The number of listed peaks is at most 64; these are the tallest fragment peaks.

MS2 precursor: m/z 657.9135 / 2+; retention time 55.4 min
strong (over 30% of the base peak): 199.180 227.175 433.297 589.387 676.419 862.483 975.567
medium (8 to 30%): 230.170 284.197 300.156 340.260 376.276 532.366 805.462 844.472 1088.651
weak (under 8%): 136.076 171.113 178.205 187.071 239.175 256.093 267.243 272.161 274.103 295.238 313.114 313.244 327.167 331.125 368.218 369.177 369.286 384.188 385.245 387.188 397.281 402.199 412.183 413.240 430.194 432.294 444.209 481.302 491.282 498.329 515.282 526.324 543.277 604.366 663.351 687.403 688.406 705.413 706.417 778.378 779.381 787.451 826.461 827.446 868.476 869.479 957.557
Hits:
1. ILIIGESGVGK[TMT6plex] [very high]
PTMs: a TMT 6/10/11-plex tag on K11
Calculated monoisotopic mass: 1313.8121 Da
Matched intensity: 91%
Bond coverage: 9 of 10
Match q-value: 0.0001
Species: Mus musculus
Stretches of unproven order: none
Peak labels: 862.483 (y7) | 227.175 (b2) | 433.297 (y2) | 199.180 (a2) | 676.419 (y5) | 975.567 (y8) | 589.387 (y4) | 805.462 (y6) | 230.170 (whole tag) | 376.276 (y1) | 340.260 (b3) | 532.366 (y3) | 1088.651 (y9) | 284.197 (int IIG) | 300.156 (int IGE) | 844.472 (y7-H2O) | 413.240 (int IIGE) | 787.451 (y6-H2O) | 171.113 (int IG) | 957.557 (y8-H2O) | 397.281 (int LIIG) | 274.103 (int GES) | 187.071 (int GE) | 331.125 (int GESG) | 387.188 (int IGES) | 256.093 (int GES-H2O)

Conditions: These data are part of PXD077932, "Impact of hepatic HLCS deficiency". Source species: Mus musculus. Study of how liver-specific loss of the biotin ligase Hlcs, which removes all biotin-dependent carboxylation, changes the liver proteome. Livers of 24 h fasted Hlcs floxed mice injected with eGFP (control) or iCre virus were pooled in one TMT 10-plex set and fractionated into 24 fractions. The sample: run type: fraction series; material: liver; genotype: Hlcs floxed; time: 24 h fasted; tmt mix: eGFP-injected control and iCre-injected Hlcs liver knockout; fraction: 6. Protease for the digest: trypsin. Fragmentation: HCD; instrument: Orbitrap Fusion Lumos.